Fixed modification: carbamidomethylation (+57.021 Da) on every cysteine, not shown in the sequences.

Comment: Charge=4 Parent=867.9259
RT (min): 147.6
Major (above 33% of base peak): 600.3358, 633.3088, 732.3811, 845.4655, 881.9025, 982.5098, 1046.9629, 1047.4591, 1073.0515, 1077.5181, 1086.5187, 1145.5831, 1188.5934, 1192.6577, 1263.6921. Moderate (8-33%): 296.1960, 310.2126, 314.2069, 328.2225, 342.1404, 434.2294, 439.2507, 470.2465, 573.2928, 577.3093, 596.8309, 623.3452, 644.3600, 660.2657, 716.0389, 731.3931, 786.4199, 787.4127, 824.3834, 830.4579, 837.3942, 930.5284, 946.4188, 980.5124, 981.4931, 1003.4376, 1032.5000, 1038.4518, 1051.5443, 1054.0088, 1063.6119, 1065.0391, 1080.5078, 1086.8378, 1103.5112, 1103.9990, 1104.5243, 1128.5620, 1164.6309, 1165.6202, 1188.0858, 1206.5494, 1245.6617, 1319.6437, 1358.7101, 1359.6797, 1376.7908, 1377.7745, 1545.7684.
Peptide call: LVTLILHGSEEALSNEDCENVYHLVYSAHR (confidence 99%)
Molecular formula: C151H234N42O50S
Organism: Homo sapiens
Observed mass: 3467.674 Da
Matched peaks: y17 2+ isotope = 1047.4591, b12 = 1263.6921, y17 2+ = 1046.9629, y14 2+ = 881.9025, y5 = 633.3088, y6 = 732.3811, y8 = 982.5098, y9 = 1145.5831, y7 = 845.4655, b11 = 1192.6577, y16 2+ = 1003.4376, y17-NH3 2+ = 1038.4518, y15 2+ = 946.4188, y13 2+ = 824.3834, b20-H2O 2+ = 1103.9990, b20-NH3 2+ = 1104.5243, b13 = 1376.7908, b11 2+ = 596.8309, y4 = 470.2465, int. TLI = 328.2225, b10 = 1063.6119, b12-H2O = 1245.6617, b3 = 314.2069, b12-H2O 2+ = 623.3452, y9-NH3 = 1128.5620, y11 = 1358.7101, y18 2+ = 1103.5112, int. TLI-H2O = 310.2126, b3-H2O = 296.1960, y9 2+ = 573.2928

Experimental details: In terms of species, the sample is from Homo sapiens. Recorded for this sample: strain: LoVo. The proteins had been digested by trypsin. The experiment used HCD for fragmentation.